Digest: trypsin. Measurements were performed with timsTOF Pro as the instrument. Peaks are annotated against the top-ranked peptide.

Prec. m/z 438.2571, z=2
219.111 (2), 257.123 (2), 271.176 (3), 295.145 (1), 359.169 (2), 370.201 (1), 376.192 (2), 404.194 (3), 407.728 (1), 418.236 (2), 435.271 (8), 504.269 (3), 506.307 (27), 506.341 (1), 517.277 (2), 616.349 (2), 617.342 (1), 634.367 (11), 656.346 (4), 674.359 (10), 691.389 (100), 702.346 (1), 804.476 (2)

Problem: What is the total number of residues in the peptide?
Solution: Length: 8 residues.

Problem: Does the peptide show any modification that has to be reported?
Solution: No, none.

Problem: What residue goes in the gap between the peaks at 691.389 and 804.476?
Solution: It works out to 113.087, which fits leucine or isoleucine (L/I) (residue mass 113.084).

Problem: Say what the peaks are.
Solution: y3 +FIR = 435.27; y4 +A = 506.31; y5 +Q = 634.37; y6 +G = 691.39; y7 +L = 804.48; y2-NH3 = 271.18; y5-NH3 = 617.34; y6-NH3 = 674.36; AF internal = 219.11; GQA internal = 257.12; GQAF internal = 404.19

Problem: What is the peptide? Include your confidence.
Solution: {"ALGQAFIR": "99%"}

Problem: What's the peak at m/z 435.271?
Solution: Peak at m/z 435.271, assigned y3: the last 3 residues (FIR), charge 1+.

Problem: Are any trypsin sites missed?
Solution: None.

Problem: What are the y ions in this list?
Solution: y3, y4, y5, y6 and y7.